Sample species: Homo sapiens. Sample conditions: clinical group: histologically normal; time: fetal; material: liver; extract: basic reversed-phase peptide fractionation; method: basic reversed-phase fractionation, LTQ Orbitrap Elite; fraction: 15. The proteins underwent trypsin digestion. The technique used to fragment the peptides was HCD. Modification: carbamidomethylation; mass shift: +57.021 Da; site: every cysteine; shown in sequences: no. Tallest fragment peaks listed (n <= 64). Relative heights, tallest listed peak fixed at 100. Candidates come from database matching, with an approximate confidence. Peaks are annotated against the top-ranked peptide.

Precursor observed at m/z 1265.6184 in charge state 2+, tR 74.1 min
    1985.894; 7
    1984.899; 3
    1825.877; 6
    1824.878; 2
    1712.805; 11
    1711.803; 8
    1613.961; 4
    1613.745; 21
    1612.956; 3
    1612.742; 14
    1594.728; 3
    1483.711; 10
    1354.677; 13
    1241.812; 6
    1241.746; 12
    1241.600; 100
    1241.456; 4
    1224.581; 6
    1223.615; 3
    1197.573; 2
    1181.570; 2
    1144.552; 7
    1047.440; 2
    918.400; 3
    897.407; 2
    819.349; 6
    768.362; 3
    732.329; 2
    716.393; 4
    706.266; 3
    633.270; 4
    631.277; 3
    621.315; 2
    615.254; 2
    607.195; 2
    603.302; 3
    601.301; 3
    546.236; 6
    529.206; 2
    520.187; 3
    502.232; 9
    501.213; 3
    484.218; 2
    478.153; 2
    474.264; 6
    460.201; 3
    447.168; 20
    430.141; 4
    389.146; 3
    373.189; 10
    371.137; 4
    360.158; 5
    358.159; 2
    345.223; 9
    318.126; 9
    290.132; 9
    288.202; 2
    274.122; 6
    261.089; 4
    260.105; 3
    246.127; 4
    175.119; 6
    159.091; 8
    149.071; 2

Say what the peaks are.
175.119 y1 +R, 288.202 y2 +L, 345.223 y3 +G, 474.264 y4 +E, 603.302 y5 +E, 716.393 y6 +L, 621.315 y11++, 318.126 b2 +WM, 447.168 b3 +E, 546.236 b4 +V, 706.266 b5 +C, 819.349 b6 +L, 1223.615 y11-H2O, 290.132 a2, 358.159 int VEE, 360.158 int MEV, 371.137 int EVC-H2O, 373.189 int VCL, 389.146 int EVC, 502.232 int EVCL, 520.187 int MEVC, 159.091 immonium W

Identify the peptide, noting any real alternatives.
WMEVCLVEELPPTTELEEGLR, probability 0.99

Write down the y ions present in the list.
y1, y2, y3, y4, y5, y6 and y11.

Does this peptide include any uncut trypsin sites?
Count: 0.

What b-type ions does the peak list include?
b2, b3, b4, b5 and b6.